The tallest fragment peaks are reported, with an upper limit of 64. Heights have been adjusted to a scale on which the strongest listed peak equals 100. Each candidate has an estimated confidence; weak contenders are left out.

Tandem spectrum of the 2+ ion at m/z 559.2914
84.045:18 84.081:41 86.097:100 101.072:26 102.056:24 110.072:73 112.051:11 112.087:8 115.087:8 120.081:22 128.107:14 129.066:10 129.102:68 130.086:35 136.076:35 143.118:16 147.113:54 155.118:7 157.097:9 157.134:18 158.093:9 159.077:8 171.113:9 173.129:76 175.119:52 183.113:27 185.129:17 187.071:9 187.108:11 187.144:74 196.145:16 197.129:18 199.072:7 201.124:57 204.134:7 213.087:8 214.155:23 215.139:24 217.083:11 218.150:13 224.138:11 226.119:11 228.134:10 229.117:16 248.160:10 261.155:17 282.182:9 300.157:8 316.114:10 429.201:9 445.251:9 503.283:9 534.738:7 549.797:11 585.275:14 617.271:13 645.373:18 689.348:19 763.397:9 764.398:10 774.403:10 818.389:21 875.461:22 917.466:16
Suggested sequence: VTVEADELNK
Confidence in the match: 99%
Calculated monoisotopic mass: 1116.5663 Da
Mass error: +1.8 ppm
Matched intensity: 45%
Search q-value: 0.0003
Source protein: Cytoplasmic tRNA 2-thiolation protein 1 (tut-1, O76365)
Fragment ions:
imm. L/I	86.10
a2	173.13
y1-H2O	129.10
b2	201.12
y1	147.11
imm. K-NH3	84.08
y1-NH3	130.09
b2-H2O	183.11
imm. E	102.06
y7	818.39
y6	689.35
imm. E-H2O	84.05
y2	261.16
y8	917.47
int EAD	316.11
int ADEL	429.20
y4	503.28
b3-H2O	282.18
int VEA	300.16

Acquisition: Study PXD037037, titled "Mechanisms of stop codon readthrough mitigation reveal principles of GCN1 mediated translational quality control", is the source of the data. Species in the dataset: Caenorhabditis elegans and Homo sapiens. The protein sample was treated with trypsin for digestion. Data were collected with HCD fragmentation on Q Exactive HF.